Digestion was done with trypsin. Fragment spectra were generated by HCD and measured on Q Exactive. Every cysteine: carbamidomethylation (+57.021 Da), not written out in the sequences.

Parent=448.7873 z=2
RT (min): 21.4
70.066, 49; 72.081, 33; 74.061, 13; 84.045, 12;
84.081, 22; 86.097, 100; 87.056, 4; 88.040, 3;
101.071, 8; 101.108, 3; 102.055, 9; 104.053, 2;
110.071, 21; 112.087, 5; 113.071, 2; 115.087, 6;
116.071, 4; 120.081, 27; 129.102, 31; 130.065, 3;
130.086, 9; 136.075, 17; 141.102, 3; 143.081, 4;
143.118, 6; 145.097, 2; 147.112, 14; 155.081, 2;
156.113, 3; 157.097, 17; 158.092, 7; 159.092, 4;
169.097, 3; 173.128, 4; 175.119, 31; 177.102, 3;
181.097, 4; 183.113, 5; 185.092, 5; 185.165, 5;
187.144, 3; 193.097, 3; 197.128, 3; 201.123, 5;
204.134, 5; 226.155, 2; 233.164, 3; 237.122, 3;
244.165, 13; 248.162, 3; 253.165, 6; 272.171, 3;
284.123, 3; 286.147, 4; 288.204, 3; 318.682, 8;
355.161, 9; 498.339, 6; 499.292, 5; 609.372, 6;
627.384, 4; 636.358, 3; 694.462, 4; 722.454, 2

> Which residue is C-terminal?
R, that is, arginine.

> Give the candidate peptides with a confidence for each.
LREPLLR 0.90

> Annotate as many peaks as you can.
immonium P 70.066, immonium E-H2O 84.045, immonium L/I 86.097, immonium E 102.055, immonium R-NH3 112.087, y(1)-NH3 158.092, y(1) 175.119, b(2)-NH3 253.165, y(2) 288.204, y(4) 498.339, b(5) 609.372, y(5) 627.384, a(6) 694.462, b(6) 722.454

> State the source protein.
Mucosa-associated lymphoid tissue lymphoma translocation protein 1 (MALT1, Q9UDY8), residues 33 to 39.